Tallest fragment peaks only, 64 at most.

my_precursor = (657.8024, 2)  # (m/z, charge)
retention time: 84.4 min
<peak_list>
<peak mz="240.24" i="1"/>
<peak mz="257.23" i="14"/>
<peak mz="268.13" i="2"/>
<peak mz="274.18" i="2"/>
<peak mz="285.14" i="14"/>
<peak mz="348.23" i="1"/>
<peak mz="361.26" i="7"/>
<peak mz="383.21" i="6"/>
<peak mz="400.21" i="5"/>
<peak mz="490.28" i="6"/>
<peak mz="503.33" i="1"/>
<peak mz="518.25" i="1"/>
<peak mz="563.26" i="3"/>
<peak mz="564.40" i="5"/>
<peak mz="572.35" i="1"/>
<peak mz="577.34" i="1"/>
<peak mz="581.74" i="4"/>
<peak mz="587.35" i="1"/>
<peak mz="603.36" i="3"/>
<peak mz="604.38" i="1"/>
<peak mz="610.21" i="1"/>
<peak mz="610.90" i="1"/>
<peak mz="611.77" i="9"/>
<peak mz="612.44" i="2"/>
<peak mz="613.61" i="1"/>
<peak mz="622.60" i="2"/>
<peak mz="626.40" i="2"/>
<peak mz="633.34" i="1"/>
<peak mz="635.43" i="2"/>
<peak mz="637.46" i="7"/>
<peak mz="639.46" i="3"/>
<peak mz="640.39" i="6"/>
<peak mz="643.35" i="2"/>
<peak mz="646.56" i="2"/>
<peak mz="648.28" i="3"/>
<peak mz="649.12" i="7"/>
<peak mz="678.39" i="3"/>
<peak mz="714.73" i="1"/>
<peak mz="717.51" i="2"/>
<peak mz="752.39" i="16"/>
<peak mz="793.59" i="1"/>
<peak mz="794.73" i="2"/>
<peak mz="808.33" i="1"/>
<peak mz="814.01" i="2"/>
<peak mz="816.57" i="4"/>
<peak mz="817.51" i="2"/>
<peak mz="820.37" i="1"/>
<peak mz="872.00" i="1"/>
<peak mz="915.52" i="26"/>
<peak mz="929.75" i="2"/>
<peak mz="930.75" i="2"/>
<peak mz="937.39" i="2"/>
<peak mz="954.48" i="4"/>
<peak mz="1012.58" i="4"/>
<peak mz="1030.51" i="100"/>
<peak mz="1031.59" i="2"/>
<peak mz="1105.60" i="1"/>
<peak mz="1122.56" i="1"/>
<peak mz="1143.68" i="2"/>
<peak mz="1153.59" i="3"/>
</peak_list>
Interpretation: (cam)-NLDYDFESVR (moderate, 70%); else something else (very weak, 30%)
Measured neutral mass: 1313.590 Da
Explained peaks: a(2) or y(2)-NH3 (257.23), b(2) (285.14), y(3) (361.26), b(3)-NH3 (383.21), b(3) (400.21), y(4) (490.28), b(4) (563.26), y(5) (637.46), b(5) (678.39), y(6) (752.39), y(7) (915.52), b(7) (954.48), y(8)-H2O (1012.58), y(8) (1030.51), y(8) isotope (1031.59)

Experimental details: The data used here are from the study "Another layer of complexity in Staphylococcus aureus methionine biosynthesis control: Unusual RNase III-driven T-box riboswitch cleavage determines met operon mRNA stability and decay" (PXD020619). The sample derives from Staphylococcus aureus subsp. aureus str. Newman. Experimental condition: strain: Newman; material: cells; medium: chemically defined medium without methionine; treatment: methionine addition after methionine deprivation; dose: 10 mM methionine; time: 60 min after methionine addition; method: Orbitrap Elite, label-free. Proteolysis: trypsin. For these spectra the fragmentation method was CID. Fragments were measured at unit resolution, so match them within 0.5 m/z.